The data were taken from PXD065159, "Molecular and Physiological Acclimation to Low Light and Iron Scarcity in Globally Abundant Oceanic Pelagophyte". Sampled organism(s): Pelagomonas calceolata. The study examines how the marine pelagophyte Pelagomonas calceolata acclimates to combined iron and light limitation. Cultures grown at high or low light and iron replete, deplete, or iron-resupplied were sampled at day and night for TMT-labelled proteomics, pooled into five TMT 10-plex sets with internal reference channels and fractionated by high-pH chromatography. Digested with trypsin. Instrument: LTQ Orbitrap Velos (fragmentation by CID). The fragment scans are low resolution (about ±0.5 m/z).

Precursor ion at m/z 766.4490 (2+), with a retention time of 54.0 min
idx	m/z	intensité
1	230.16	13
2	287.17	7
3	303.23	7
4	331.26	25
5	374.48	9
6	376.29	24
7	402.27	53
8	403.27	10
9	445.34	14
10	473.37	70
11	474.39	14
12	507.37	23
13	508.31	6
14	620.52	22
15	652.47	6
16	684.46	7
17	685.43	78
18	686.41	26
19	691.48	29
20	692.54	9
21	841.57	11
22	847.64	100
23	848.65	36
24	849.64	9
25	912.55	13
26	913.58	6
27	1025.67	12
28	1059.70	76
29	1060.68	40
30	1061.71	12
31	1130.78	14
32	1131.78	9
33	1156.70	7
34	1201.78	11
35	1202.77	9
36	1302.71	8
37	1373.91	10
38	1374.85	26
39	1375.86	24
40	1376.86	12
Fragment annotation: 303.23 is a1, 331.26 is b1, 376.29 is y1, 402.27 is b2, 403.27 is b2 isotope, 445.34 is a3, 473.37 is b3, 474.39 is b3 isotope, 507.37 is y2, 508.31 is y2 isotope, 620.52 is y3, 685.43 is b5, 686.41 is b5 isotope, 691.48 is y4, 692.54 is y4 isotope, 841.57 is b7, 847.64 is y6, 848.65 is y6 isotope, 912.55 is b8, 913.58 is b8 isotope, 1025.67 is b9, 1059.70 is y8, 1060.68 is y8 isotope, 1130.78 is y9, 1131.78 is y9 isotope, 1156.70 is b10, 1201.78 is y10, 1202.77 is y10 isotope
Likeliest peptide: (tmt)-TAAPDGVALMK(tmt)
Assignment confidence: 99%
Mods: a TMT 6/10/11-plex tag on the N-terminus and a TMT 6/10/11-plex tag on K11 | Molecular formula: C62[13C]8H120N14[15N]2O19S | Intensity explained: 84% | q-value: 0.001 | Protein match: Uncharacterized protein (PECAL_5P14700, A0A8J2SZV4) | Residues: 18-28 | Organism: Pelagomonas calceolata | Neutral mass: 1530.883 Da | Residues whose order the peaks leave open: P4-D5, G6-V7